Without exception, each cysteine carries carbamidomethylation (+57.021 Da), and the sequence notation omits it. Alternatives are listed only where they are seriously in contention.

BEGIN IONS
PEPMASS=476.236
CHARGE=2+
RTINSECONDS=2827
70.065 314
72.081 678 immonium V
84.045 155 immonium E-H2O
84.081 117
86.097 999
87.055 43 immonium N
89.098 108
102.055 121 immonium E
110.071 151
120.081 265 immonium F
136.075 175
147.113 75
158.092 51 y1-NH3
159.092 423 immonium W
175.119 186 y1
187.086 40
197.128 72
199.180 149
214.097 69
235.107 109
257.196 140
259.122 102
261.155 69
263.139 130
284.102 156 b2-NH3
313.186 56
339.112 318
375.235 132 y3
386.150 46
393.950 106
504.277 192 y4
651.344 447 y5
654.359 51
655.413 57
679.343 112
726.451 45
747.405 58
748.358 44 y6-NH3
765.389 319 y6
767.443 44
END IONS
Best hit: WNFETVR (0.99)
PTMs: none | Chemical formula: C44H62N12O12 | Calculated monoisotopic mass: 950.4610 Da | Share of listed intensity explained: 46% | Backbone bonds with an ion: 5 of 6 | From protein: non-specific serine/threonine protein kinase (G4VR95) | Observed mass: 950.457 Da

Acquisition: The sample was prepared from Schistosoma mansoni. The proteins were cleaved with trypsin. The data come from Q Exactive HF.